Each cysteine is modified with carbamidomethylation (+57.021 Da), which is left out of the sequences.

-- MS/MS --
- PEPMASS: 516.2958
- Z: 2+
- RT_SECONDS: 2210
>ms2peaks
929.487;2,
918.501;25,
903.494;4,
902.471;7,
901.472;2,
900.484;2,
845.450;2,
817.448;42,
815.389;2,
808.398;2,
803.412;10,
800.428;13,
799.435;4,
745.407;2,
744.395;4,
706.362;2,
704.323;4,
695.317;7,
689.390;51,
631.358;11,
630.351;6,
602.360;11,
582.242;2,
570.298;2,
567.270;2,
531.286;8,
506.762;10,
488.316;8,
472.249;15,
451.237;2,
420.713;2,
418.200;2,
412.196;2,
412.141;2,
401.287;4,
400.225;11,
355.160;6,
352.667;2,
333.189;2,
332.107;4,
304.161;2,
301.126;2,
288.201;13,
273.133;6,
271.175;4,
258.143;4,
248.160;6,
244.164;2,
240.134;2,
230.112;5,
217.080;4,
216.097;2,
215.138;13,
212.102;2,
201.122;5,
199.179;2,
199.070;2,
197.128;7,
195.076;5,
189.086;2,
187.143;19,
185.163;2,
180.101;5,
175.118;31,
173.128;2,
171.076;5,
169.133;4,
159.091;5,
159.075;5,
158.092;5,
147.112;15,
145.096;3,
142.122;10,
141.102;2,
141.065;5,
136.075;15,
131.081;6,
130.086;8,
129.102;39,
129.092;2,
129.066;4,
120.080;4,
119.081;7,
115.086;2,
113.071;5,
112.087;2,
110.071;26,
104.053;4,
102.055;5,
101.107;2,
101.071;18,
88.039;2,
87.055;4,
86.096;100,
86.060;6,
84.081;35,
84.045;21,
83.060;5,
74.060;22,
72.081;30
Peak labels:
- 74.060: imm(T)
- 84.045: imm(Q-NH3)
- 86.096: imm(L/I)
- 87.055: imm(N)
- 101.071: imm(Q)
- 112.087: imm(R-NH3)
- 158.092: y1-NH3
- 173.128: internal-SI-CO
- 175.118: y1
- 187.143: a2
- 197.128: b2-H2O
- 201.122: internal-SI
- 212.102: internal-TQ-H2O
- 215.138: b2
- 216.097: internal-QS
- 230.112: internal-TQ
- 271.175: y2-NH3
- 288.201: y2
- 400.225: y7-H2O^2+
- 401.287: y3
- 451.237: y8-NH3^2+
- 488.316: y4
- 602.360: y5
- 689.390: y6
- 799.435: y7-H2O
- 800.428: y7-NH3
- 817.448: y7
- 900.484: y8-H2O
- 901.472: y8-NH3
- 918.501: y8
Possible peptides:
#1 ITQSNSILR: high
Modified residues: none
Formula: C43H78N14O15
Theoretical neutral mass: 1030.5771 Da
Error: -0.1 ppm
Explained intensity: 51%
Cleavages seen: 8 of 8
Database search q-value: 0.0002
Observed mass: 1030.577 Da

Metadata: Species of origin: Mytilus edulis. Conditions of this sample: material: digestive gland mitochondria; extract: phosphoprotein enrichment; treatment: normoxic control. Proteolysis: trypsin. Acquisition was done on Q Exactive.